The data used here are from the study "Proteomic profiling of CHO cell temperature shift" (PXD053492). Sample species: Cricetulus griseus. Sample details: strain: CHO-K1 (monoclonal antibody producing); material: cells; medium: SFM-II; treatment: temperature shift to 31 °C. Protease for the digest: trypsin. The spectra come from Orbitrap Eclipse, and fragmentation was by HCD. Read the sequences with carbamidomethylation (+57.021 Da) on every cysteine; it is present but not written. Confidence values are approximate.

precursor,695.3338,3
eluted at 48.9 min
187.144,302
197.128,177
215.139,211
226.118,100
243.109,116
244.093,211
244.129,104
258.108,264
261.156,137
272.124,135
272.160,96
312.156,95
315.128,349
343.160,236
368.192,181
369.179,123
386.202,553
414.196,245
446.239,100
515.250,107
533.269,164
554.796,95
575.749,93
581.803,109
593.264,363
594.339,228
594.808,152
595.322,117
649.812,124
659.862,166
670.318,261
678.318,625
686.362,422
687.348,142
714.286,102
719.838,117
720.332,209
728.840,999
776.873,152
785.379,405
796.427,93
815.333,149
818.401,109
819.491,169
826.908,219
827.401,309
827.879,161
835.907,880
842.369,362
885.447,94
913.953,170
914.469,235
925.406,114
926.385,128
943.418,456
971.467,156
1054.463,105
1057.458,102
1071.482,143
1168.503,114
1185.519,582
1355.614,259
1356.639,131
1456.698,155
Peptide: AADGVTLTGINQTGDHSGQNK, probability 99%
Modified residues: none; Chemical formula: C84H138N28O34; Intensity explained: 77%; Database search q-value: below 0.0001; Observed mass: 2082.980 Da
Annotated peaks: {"internal TL-CO": 187.144, "internal TL-H2O": 197.128, "internal TL": 215.139, "internal NQ": 243.109, "internal ADG": 244.093, "y2-NH3": 244.129, "b3": 258.108, "y2": 261.156, "internal DGV": 272.124, "internal LTG": 272.160, "b4": 315.128, "internal ADGV": 343.160, "a5": 386.202, "b5": 414.196, "y4": 446.239, "b6": 515.250, "y5": 533.269, "y11++": 593.264, "y12++": 649.812, "y6": 670.318, "y13++": 678.318, "y14-H2O++": 719.838, "y14-NH3++": 720.332, "y14++": 728.840, "y15-NH3++": 776.873, "y15++": 785.379, "y16-H2O++": 826.908, "y16-NH3++": 827.401, "y16++": 835.907, "y8": 842.369, "y17++": 885.447, "y18++": 913.953, "y9-H2O": 925.406, "y9-NH3": 926.385, "y9": 943.418, "y19++": 971.467, "y10-NH3": 1054.463, "y10": 1071.482, "y11-NH3": 1168.503, "y11": 1185.519, "y13": 1355.614, "y14": 1456.698}